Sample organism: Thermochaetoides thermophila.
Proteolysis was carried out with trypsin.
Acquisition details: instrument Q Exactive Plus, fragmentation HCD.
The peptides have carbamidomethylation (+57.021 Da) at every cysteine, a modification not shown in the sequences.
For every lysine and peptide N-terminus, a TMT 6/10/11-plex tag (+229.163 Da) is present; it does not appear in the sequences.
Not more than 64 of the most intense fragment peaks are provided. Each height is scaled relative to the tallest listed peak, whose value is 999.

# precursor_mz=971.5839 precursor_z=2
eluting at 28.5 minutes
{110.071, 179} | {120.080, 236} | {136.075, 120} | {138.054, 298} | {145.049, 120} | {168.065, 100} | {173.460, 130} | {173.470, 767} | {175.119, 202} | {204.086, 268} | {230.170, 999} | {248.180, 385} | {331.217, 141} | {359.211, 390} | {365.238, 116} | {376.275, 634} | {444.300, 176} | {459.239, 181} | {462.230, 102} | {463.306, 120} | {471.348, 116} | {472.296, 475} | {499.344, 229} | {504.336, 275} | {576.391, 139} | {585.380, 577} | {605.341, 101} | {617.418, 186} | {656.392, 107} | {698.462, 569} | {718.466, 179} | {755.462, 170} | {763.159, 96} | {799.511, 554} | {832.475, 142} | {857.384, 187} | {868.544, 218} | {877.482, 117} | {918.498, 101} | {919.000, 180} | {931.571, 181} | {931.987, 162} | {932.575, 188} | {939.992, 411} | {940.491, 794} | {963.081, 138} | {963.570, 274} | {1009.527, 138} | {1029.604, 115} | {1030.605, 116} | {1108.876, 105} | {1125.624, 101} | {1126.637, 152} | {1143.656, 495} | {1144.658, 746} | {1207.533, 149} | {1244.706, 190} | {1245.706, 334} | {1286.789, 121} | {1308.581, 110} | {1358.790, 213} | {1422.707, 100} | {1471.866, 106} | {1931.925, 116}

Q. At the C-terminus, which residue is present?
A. K = lysine.

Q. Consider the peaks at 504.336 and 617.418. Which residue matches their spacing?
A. The gap equals 113.082 and corresponds to leucine or isoleucine (L/I), which has a residue mass of 113.084.

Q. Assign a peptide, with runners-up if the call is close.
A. {"ELLLTPDNVTLQK": "99%"}

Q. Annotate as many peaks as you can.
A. y1 = 376.275 | y2 = 504.336 | y3 = 617.418 | y4 = 718.466 | y6 = 931.571 | y8 = 1143.656 | y9 = 1244.706 | b1 = 359.211 | b2 = 472.296 | b3 = 585.380 | b4 = 698.462 | b5 = 799.511 | b8 = 1125.624 | y8-NH3 = 1126.637 | a1 = 331.217 | a2 = 444.300 | cleaved tag = 230.170 | y6 13C = 932.575